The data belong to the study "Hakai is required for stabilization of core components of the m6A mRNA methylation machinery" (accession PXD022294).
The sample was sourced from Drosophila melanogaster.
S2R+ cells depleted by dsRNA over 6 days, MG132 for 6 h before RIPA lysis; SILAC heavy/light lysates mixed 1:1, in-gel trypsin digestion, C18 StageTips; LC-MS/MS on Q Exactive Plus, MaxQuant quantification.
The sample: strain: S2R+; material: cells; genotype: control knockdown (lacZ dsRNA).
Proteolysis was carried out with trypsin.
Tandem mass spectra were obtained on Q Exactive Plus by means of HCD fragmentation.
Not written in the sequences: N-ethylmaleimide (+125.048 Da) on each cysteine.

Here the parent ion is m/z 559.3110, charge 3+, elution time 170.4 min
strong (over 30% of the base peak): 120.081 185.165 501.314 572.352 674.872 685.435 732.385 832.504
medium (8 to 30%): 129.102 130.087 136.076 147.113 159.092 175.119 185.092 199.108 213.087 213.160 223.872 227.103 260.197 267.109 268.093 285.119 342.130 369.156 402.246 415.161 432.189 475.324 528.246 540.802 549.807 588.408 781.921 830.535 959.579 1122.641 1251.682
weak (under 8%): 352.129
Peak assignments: 147.113 = y1 +K, 260.197 = y2 +I, 475.324 = y4 +SK, 588.408 = y5 +L, 830.535 = y7 +EL, 959.579 = y8 +E, 1122.641 = y9 +Y, 1251.682 = y10 +E, 674.872 = y11^2+ +P, 732.385 = y12^2+ +D, 781.921 = y13^2+ +V, 213.160 = b2 +IV, 129.102 = y1-18, 130.087 = y1-17, 185.165 = a2, 185.092 = internal-DP-28, 199.108 = internal-PE-28, 213.087 = internal-DP, 227.103 = internal-PE, 342.130 = internal-DPE, 136.076 = Y immonium
Match: IVDPEYEELLSKIK
Match probability: 99%
Modifications: none | Monoisotopic mass: 1674.9080 Da | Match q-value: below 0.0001 | Observed mass: 1674.911 Da